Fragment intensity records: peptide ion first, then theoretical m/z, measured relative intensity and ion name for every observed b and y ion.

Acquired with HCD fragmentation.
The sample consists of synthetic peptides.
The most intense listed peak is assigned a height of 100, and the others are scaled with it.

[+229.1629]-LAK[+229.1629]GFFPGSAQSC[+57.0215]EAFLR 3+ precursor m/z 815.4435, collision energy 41
175.119	95	y1
288.203	14	y2
343.254	64	b1
386.278	28	b3++
414.291	41	b2
414.789	54	b4++
435.271	12	y3
488.323	100	b5++
506.309	50	y4
561.857	71	b6++
635.351	14	y5
638.895	26	b8++
682.411	32	b9++
717.929	16	b10++
771.549	13	b3
781.958	15	b11++
795.382	14	y6
825.474	7	b12++
828.571	17	b4
882.414	25	y7
905.490	3	b13++
975.639	16	b5
1010.472	16	y8
1081.510	10	y9
1122.708	9	b6
1168.542	8	y10
1225.563	17	y11
1322.616	41	y12
1469.684	5	y13
1673.774	4	y15

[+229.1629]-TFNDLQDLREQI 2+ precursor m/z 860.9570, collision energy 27
260.160	1	y2
331.218	9	b1
478.286	4	b2
545.304	9	y4
592.329	3	b3
658.388	100	y5
666.859	11	b9++
707.356	41	b4
731.380	9	b10++
773.415	4	y6
795.410	15	b11++
820.440	5	b5
901.474	4	y7
948.499	6	b6
1014.558	26	y8
1063.526	68	b7
1129.585	3	y9
1176.610	3	b8
1243.628	3	y10
1390.696	4	y11

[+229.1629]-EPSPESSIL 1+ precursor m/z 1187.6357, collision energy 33
359.213	100	b1
419.250	1	y4
456.266	13	b2
543.298	51	b3
645.345	27	y6
732.377	3	y7
769.393	26	b5
829.430	30	y8
856.425	16	b6
943.457	31	b7
1056.541	19	b8

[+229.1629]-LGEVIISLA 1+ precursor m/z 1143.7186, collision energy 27
343.254	10	b1
400.276	5	b2
529.318	21	b3
628.387	45	b4
741.471	84	b5
854.555	100	b6
941.587	58	b7
1054.671	32	b8

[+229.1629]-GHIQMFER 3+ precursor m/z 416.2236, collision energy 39
175.119	43	y1
212.629	11	b2++
226.119	4	y3++
287.192	79	b1
304.162	7	y2
333.200	5	b4++
424.251	100	b2
451.230	14	y3
537.335	10	b3
582.270	16	y4
665.393	2	b4
710.329	9	y5
823.413	2	y6